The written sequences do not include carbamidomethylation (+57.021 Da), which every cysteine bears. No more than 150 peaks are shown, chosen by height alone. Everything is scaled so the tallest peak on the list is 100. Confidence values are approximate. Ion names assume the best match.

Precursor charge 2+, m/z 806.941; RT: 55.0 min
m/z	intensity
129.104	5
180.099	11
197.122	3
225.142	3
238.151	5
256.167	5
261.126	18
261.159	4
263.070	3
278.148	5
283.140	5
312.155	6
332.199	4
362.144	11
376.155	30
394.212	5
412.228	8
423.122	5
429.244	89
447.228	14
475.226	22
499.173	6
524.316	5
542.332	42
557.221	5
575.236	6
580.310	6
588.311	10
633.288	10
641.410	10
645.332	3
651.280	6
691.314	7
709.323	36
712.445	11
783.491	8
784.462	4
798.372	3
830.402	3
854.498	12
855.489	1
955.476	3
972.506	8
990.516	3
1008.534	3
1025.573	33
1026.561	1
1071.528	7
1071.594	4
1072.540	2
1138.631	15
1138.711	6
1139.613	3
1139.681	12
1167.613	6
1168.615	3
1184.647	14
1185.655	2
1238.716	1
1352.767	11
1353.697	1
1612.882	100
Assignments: 261.159 = y2+ +NK, 332.199 = y3+ +A, 429.244 = y4+ +P, 542.332 = y5+ +L, 641.410 = y6+ +V, 712.445 = y7+ +A, 783.491 = y8+ +A, 854.498 = y9+ +A, 1025.573 = y11+ +GN, 1352.767 = y14+ +DVL, 261.126 = b2+ +LM(+15.99), 376.155 = b3+ +D, 475.226 = b4+ +V, 588.311 = b5+ +L, 645.332 = b6+ +G, 830.402 = b8+ +NA, 972.506 = b10+ +AA, 1184.647 = b12+ +VL, 129.104 = y1-H2O+, 412.228 = y4-NH3+, 1008.534 = y11-NH3+, 524.316 = b5-CH4SO+, 955.476 = b10-NH3+, 1167.613 = b12-NH3+, 447.228 = a4+, 1612.882 = precursor+, 263.070 = int M(+15.99)D, 283.140 = int PAN, 362.144 = int M(+15.99)DV, 1168.615 = b12-NH3+ iso1, 1185.655 = b12+ iso1
Assignment: LM(+15.99)DVLGNAAAVLPANK - secure, 99%
Molecular formula: C70H121N19O22S; Cleavages seen: 13 of 15; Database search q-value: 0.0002; Order not fixed by the main ion series: L1-M2, N15-K16

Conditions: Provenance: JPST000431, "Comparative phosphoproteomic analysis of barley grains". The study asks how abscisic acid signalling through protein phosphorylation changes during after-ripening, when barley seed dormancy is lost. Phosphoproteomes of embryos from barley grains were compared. Conditions of this sample: organism: Hordeum vulgare; material: seed embryo; extract: phosphopeptide enrichment (HAMMOC). Protein digestion was performed with trypsin. Acquired on TripleTOF 5600.